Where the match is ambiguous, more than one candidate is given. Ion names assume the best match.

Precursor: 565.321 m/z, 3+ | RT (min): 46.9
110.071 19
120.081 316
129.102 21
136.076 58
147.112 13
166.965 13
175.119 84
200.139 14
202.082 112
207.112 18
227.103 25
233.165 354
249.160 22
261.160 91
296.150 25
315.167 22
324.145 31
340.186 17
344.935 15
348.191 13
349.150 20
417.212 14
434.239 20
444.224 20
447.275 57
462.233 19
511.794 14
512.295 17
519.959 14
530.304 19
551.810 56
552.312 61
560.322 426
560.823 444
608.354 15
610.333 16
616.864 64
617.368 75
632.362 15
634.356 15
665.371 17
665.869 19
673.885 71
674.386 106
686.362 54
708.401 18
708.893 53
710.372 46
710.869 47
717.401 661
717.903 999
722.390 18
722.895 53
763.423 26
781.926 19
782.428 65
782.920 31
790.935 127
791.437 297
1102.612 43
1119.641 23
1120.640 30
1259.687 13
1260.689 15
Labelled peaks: y1 at 175.119; y7++ at 447.275; y8++ at 511.794; y9 at 1119.641; y9++ at 560.322; y10++ at 616.864; y11++ at 673.885; y12++ at 717.401; y13++ at 790.935; b2 at 261.160; b3 at 348.191; b4 at 462.233; y9-NH3 at 1102.612; y9-NH3++ at 551.810; y10-NH3++ at 608.354; y11-NH3++ at 665.371; y12-H2O++ at 708.401; y12-NH3++ at 708.893; y13-H2O++ at 781.926; y13-NH3++ at 782.428; b4-H2O at 444.224; a2 at 233.165; a4 at 434.239; internal-SN at 202.082; internal-PE at 227.103; internal-SNI at 315.167; internal-IPE at 340.186; internal-FSN at 349.150; Imm-H at 110.071; Imm-F at 120.081; y8++ M+1 at 512.295; y9-NH3++ M+1 at 552.312; y9++ M+1 at 560.823; y10++ M+1 at 617.368; y11-NH3++ M+1 at 665.869; y11++ M+1 at 674.386; y12++ M+1 at 717.903; y9 M+1 at 1120.640
Match: LFSNIPEIAQLHRR (0.99)
Theoretical neutral mass: 1692.9424 Da; Explained intensity: 83%; Protein: Pleckstrin homology domain-containing family G member 5 (PLEKHG5, O94827); Position in protein: 383-396; Neutral mass: 1692.941 Da; Order not shown by the fragments: I8-R13

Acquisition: The sample is from Homo sapiens. Cleaved with trypsin. Acquired with HCD fragmentation.